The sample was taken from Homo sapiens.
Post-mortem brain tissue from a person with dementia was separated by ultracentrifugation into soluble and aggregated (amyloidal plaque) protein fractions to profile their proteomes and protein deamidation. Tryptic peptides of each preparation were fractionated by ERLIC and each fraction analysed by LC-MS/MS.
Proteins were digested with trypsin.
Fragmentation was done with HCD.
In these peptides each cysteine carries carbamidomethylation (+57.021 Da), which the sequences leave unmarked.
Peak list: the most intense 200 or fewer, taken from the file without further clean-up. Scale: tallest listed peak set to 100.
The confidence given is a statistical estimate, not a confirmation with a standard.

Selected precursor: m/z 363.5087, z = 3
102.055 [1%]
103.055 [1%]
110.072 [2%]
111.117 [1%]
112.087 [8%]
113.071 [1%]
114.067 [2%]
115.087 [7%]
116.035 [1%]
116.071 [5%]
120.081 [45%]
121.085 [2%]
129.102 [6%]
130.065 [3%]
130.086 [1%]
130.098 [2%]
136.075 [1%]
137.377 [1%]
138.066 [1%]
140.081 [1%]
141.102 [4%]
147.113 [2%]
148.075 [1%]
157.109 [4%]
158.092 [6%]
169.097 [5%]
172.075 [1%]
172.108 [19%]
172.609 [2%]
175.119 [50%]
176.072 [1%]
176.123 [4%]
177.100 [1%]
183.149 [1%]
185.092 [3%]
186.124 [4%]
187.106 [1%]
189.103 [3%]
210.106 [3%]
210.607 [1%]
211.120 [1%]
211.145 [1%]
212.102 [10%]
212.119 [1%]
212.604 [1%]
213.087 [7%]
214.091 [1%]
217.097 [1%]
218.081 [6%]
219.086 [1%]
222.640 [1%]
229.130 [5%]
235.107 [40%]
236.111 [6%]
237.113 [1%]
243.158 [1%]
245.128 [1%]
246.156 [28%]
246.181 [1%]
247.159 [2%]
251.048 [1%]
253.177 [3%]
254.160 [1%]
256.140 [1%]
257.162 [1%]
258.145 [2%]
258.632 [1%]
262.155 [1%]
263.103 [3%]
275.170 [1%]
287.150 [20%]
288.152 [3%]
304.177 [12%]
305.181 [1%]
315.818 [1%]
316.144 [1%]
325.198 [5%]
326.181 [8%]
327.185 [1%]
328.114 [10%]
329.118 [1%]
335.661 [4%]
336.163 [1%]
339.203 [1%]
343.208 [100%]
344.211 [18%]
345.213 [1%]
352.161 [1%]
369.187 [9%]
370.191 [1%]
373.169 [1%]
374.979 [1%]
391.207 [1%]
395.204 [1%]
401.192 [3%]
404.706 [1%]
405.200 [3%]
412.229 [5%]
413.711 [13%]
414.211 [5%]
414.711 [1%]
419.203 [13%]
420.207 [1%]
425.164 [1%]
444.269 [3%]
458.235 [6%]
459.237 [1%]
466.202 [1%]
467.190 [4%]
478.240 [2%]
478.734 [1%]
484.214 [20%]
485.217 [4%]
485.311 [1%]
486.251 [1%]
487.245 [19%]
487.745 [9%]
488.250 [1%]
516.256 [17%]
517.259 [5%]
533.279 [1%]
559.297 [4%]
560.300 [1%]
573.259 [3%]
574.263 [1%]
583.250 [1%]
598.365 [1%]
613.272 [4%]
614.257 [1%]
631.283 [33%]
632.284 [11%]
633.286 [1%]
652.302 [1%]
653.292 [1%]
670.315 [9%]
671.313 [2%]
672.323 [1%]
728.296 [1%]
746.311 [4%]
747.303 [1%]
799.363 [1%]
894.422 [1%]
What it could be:
* N[Deamidated]FRPDDPAR [99%]
Molecular formula: C46H69N15O16
Precursor mass error: -0.4 ppm
Backbone bonds with an ion: 8 of 8
Protein: Dynamin-1 (DNM1, Q05193)
Taxon: Homo sapiens
Stretches of unproven order: none
Fragment ions: 112.087: immonium R-NH3; 120.081: immonium F; 121.085: immonium F M+1; 141.102: PA-CO internal; 157.109: y1-H2O; 158.092: y1-NH3; 169.097: PA internal; 172.108: y3++; 172.609: y3++ M+1; 175.119: y1; 176.123: y1 M+1; 185.092: PD-CO internal; 210.106: b3++; 210.607: b3++ M+1; 213.087: PD internal; 214.091: PD internal M+1; 229.130: y2-NH3; 235.107: a2; 236.111: a2 M+1; 237.113: a2 M+2; 246.156: y2; 247.159: y2 M+1; 254.160: RP internal; 258.632: b4++; 263.103: b2; 304.177: FR internal; 305.181: FR internal M+1; 316.144: b5++; 325.198: y3-H2O; 326.181: y3-NH3; 327.185: y3-NH3 M+1; 328.114: PDD internal; 329.118: PDD internal M+1; 335.661: y6++; 336.163: y6++ M+1; 343.208: y3; 344.211: y3 M+1; 345.213: y3 M+2; 369.187: RPD internal; 370.191: RPD internal M+1; 391.207: a3; 401.192: b3-H2O; 404.706: y7-H2O++; 405.200: y7-NH3++; 413.711: y7++; 414.211: y7++ M+1; 414.711: y7++ M+2; 419.203: b3; 420.207: b3 M+1; 425.164: PDDP internal; 458.235: y4; 459.237: y4 M+1; 478.240: y8-H2O++; 478.734: y8-NH3++; 484.214: RPDD internal; 485.217: RPDD internal M+1; 487.245: y8++; 487.745: y8++ M+1; 488.250: y8++ M+2; 516.256: b4; 517.259: b4 M+1; 573.259: y5; 574.263: y5 M+1; 613.272: b5-H2O; 614.257: b5-NH3; 631.283: b5; 632.284: b5 M+1; 633.286: b5 M+2; 652.302: y6-H2O; 653.292: y6-NH3; 670.315: y6; 671.313: y6 M+1; 672.323: y6 M+2; 728.296: b6-H2O; 746.311: b6